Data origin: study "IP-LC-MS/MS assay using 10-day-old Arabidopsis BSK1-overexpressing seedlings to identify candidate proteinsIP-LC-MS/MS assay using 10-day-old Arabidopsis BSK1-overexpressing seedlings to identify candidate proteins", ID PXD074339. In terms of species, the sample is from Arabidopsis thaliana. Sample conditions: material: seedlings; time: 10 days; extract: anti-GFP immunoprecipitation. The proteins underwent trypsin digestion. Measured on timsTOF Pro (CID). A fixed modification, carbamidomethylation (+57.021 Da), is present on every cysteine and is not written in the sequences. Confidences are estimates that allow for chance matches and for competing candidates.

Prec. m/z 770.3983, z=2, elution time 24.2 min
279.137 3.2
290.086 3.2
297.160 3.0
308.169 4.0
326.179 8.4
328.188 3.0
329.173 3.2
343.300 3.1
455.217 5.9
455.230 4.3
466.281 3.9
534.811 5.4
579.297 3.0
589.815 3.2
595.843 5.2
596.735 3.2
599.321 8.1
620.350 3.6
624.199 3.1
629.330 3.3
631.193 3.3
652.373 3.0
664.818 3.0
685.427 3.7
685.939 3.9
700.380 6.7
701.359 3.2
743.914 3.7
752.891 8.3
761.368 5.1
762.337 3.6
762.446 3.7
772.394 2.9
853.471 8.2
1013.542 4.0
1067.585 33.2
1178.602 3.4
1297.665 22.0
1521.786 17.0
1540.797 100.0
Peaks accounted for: 466.281 = y3, 629.330 = y4, 700.380 = y5, 1067.585 = y9, 1297.665 = y11, 1178.602 = y10-H2O, 589.815 = y10-H2O 2+, 326.179 = b3-H2O, 455.217 = b4-H2O, 297.160 = int. PAQ, 455.230 = int. YYK
Ranked matches:
1. ELTEPAQAAYYKR (probable)
Mods: none | Formula: C69H106N18O22 | Theoretical neutral mass: 1538.7729 Da | Order not fixed by the main ion series: E1-L2, T3-E4, P5-A8, Y11-R13